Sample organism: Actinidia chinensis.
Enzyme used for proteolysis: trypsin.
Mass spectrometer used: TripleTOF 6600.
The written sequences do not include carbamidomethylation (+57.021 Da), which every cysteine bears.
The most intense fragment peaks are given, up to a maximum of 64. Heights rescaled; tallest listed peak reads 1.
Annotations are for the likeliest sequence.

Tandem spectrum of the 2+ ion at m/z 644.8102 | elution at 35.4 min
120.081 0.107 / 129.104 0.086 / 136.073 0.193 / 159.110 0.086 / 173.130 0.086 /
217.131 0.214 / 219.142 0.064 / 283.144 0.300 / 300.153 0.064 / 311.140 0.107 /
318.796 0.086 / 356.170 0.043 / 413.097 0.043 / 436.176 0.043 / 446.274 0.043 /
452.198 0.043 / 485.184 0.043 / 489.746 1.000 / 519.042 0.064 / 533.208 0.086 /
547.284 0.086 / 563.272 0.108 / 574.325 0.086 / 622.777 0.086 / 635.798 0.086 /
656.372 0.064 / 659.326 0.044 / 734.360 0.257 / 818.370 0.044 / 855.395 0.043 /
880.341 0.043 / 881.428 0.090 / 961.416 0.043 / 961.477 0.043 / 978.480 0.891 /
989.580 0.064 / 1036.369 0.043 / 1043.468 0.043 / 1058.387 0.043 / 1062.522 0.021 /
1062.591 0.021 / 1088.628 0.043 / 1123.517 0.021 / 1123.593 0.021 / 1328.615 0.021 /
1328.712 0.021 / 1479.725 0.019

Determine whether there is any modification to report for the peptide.
No reportable modification.

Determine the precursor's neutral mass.
Mass (neutral) 1287.606 Da, computed as (m/z − 1.00728) × 2.

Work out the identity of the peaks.
m/z 489.746: y8(2+)
m/z 978.480: y8
m/z 283.144: a2
m/z 734.360: y6
m/z 563.272: y9(2+)
m/z 120.081: imm. F
m/z 311.140: b2
m/z 881.428: y7
m/z 574.325: y5
m/z 635.798: precursor-H2O(2+)
m/z 446.274: y4

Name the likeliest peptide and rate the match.
YFPFCQIASR
How sure: firm

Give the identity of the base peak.
Identity of m/z 489.746: y8(2+) - the last 8 residues (PFCQIASR), charge 2+.